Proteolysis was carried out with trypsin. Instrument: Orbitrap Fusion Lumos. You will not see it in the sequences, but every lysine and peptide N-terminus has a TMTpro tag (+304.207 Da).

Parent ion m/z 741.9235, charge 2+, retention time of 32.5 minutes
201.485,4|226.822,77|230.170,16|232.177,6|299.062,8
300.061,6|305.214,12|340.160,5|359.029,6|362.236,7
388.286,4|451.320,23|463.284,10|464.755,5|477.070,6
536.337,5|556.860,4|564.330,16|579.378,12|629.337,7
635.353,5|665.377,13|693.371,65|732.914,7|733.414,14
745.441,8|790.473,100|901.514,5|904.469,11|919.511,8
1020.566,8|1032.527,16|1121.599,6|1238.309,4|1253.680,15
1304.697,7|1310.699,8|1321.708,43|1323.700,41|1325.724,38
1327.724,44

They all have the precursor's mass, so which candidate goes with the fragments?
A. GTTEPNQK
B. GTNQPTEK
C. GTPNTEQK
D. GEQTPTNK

The answer is A. Matched fragment ions of the b and y series: 11 for A, 6 for B, 8 for C and 4 for D.

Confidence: 99%
Fragment matches: 451.320 [y1]; 579.378 [y2]; 790.473 [y4]; 919.511 [y5]; 1020.566 [y6]; 362.236 [b1]; 463.284 [b2]; 564.330 [b3]; 693.371 [b4]; 904.469 [b6]; 1032.527 [b7]; 901.514 [y5-H2O]; 536.337 [a3]; 665.377 [a4]; 732.914 [precursor-H2O++]; 733.414 [precursor-NH3++]; 340.160 [int(PNQ)]; 305.214 [cleaved tag]